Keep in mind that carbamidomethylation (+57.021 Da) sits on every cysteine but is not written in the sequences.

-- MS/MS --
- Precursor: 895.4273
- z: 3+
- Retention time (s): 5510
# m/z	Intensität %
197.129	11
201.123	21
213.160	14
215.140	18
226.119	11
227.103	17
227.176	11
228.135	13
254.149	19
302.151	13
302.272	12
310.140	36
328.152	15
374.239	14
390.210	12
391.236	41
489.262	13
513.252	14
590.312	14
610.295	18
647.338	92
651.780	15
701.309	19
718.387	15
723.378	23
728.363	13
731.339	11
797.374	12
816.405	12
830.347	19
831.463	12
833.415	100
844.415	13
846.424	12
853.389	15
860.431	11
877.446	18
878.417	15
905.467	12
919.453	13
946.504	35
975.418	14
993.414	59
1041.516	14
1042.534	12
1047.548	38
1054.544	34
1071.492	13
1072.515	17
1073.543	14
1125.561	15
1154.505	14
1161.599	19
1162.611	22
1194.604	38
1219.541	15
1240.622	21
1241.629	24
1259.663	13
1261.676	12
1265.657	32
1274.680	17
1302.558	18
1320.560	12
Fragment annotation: 374.239: y3+ | 489.262: y4+ | 590.312: y5+ | 647.338: y6+ | 833.415: y7+ | 946.504: y8+ | 1047.548: y9+ | 1194.604: y10+ | 1265.657: y11+ | 846.424: y15++ | 201.123: b2+ | 701.309: b7+ | 830.347: b8+ | 993.414: b9+ | 1320.560: b12+ | 919.453: y16-NH3++ | 254.149: b3-H2O+ | 975.418: b9-H2O+ | 1302.558: b12-H2O+ | 197.129: internal-TL-H2O | 215.140: internal-TL | 227.103: internal-PE | 228.135: internal-NI | 310.140: internal-PET-H2O | 328.152: internal-PET
Peptide call: LSAEQDGEYPETVAFTLWGTDNIK
Conf.: 99%
Modifications: none
Elemental formula: C120H178N28O42
Calculated mass: 2683.2653 Da
Precursor mass error: -2.0 ppm
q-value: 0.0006
Precursor neutral mass: 2683.260 Da

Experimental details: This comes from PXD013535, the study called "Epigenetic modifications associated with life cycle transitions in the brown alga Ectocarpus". The material is from Ectocarpus siliculosus. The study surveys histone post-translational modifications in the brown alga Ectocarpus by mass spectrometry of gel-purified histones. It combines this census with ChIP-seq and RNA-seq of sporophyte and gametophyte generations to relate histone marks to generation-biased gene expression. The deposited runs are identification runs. The sample: strain: Ec32; material: histones from isolated nuclei; extract: acid-extracted histones, SDS-PAGE gel band, protease digest. The sample was digested using trypsin. Which instrument and fragmentation? Q Exactive HF-X and HCD.